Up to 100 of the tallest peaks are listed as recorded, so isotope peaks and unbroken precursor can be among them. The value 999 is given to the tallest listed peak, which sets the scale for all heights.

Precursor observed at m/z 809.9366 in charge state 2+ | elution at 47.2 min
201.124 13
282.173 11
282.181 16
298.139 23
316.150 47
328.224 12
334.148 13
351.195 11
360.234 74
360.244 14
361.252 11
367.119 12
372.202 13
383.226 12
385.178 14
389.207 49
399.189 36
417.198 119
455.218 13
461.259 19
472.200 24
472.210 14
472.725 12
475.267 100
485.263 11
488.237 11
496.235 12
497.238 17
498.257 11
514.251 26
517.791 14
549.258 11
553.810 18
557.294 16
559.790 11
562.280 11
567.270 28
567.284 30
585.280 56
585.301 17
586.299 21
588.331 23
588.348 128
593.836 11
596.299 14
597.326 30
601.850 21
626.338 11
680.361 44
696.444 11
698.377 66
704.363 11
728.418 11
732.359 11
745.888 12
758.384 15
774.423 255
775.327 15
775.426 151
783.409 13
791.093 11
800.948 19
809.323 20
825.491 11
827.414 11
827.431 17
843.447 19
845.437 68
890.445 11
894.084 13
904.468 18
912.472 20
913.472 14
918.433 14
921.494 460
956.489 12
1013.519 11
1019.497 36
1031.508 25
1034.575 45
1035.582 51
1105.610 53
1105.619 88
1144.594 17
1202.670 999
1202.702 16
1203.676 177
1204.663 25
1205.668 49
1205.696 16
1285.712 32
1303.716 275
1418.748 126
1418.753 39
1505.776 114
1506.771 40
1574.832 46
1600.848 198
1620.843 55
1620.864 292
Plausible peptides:
#1 LSDTPAIFWLDKGR (0.99)
Error: +4.4 ppm | Bond coverage: 11 of 13 | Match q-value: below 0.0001 | Observed mass: 1617.859 Da | Order taken from the database: K12-R14
Assigned peaks: 360.234: y3; 475.267: y4; 588.348: y5; 774.423: y6; 921.494: y7; 461.259: y7++; 1034.575: y8; 517.791: y8++; 1105.619: y9; 1202.670: y10; 1303.716: y11; 1418.748: y12; 1505.776: y13; 201.124: b2; 316.150: b3; 417.198: b4; 514.251: b5; 585.280: b6; 698.377: b7; 845.437: b8; 1031.508: b9; 1144.594: b10; 904.468: y7-NH3; 1285.712: y11-H2O; 298.139: b3-H2O; 399.189: b4-H2O; 496.235: b5-H2O; 567.284: b6-H2O; 680.361: b7-H2O; 827.431: b8-H2O; 1013.519: b9-H2O; 557.294: a6; 282.181: int. PAI; 383.226: int. TPAI; 728.418: int. PAIFWL; 775.426: y6 isotope; 1035.582: y8 isotope; 1203.676: y10 isotope; 1506.771: y13 isotope

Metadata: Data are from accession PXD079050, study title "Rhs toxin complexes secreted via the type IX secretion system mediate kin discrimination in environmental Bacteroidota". Material from Chryseobacterium nematophagum was analysed. Sample conditions: material: culture supernatant (secreted proteins); genotype: wild type; time: overnight culture; extract: TCA precipitation. The sample was digested using trypsin. The instrument was timsTOF HT.